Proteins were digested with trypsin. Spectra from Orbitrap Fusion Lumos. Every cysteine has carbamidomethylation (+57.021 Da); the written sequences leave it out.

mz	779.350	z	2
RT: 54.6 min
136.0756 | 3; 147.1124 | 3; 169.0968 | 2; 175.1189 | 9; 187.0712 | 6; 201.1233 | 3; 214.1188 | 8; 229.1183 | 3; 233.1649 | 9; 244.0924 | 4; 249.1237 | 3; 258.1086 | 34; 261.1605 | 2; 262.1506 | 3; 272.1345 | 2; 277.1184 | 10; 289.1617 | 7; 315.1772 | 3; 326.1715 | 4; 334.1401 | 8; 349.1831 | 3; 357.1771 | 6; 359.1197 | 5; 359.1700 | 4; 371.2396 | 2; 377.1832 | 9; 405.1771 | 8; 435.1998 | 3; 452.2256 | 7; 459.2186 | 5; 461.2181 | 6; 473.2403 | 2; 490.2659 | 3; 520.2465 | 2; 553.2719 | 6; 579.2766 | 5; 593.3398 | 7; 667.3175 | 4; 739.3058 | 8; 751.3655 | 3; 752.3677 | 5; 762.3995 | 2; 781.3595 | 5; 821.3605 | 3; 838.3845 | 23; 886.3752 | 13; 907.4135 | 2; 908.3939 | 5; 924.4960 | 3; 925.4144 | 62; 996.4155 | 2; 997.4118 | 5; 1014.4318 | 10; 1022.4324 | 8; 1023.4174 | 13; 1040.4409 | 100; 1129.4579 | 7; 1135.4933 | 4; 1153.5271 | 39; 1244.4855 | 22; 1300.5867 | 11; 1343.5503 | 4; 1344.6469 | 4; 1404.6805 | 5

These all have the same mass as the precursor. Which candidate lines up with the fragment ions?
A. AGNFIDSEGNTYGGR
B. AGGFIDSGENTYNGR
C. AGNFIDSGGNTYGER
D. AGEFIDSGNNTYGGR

D. A count of matched b and y ions gives 5 for A, 1 for B, 1 for C and 13 for D.

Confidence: confident, 99%
Assignments: 136.0756 (Imm-Y), 175.1189 (y1), 187.0712 (int GE), 201.1233 (int ID-CO), 229.1183 (int ID), 233.1649 (int FI-CO), 249.1237 (int EF-CO), 258.1086 (b3), 261.1605 (int FI), 272.1345 (y3-NH3), 277.1184 (int EF), 289.1617 (y3), 334.1401 (int GEF), 377.1832 (a4), 405.1771 (b4), 435.1998 (y4-NH3), 452.2256 (y4), 553.2719 (y5), 667.3175 (y6), 781.3595 (y7), 821.3605 (y8-NH3), 838.3845 (y8), 908.3939 (y9-NH3), 925.4144 (y9), 1022.4324 (y10-H2O), 1023.4174 (y10-NH3), 1040.4409 (y10), 1153.5271 (y11), 1300.5867 (y12)